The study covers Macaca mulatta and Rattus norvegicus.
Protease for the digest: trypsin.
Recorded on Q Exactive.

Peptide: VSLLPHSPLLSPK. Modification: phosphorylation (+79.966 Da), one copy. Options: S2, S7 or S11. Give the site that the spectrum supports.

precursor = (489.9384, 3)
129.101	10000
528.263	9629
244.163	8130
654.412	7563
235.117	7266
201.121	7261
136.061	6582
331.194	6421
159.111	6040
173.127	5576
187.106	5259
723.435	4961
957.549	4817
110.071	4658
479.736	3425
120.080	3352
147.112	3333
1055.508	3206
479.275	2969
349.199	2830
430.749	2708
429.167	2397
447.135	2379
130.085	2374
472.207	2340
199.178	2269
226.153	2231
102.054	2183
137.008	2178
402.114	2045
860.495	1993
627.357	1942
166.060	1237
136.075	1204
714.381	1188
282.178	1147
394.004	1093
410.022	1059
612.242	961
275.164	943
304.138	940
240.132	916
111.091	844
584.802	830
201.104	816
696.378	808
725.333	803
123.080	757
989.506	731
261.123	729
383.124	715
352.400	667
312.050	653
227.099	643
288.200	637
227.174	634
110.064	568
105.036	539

Checked against y3 at 331.194 and y6 at 654.412: S7 fits, no fit for S11. Checked against b2 at 187.106, y8++ at 479.736 and y9++ at 528.263: S7 fits, no fit for S2. S7 is the site: VSLLPHS(+79.97)PLLSPK.

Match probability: 0.99
Identified fragments: 129.101 = y1-H2O | 528.263 = y9++ | 244.163 = y2 | 654.412 = y6 | 235.117 = PH internal | 201.121 = SL internal | 331.194 = y3 | 159.111 = a2 | 173.127 = SL-CO internal | 187.106 = b2 | 723.435 = y7-H3PO4 | 957.549 = y9-H3PO4 | 110.071 = imm H | 479.736 = y8++ | 147.112 = y1 | 479.275 = y9-H3PO4++ | 430.749 = y8-H3PO4++ | 130.085 = y1-NH3 | 199.178 = LL-CO internal | 226.153 = y2-H2O | 402.114 = PHS(+79.97) internal | 860.495 = y8-H3PO4 | 282.178 = b3-H2O | 584.802 = y10++ | 725.333 = PHS(+79.97)PLL internal | 227.174 = LL internal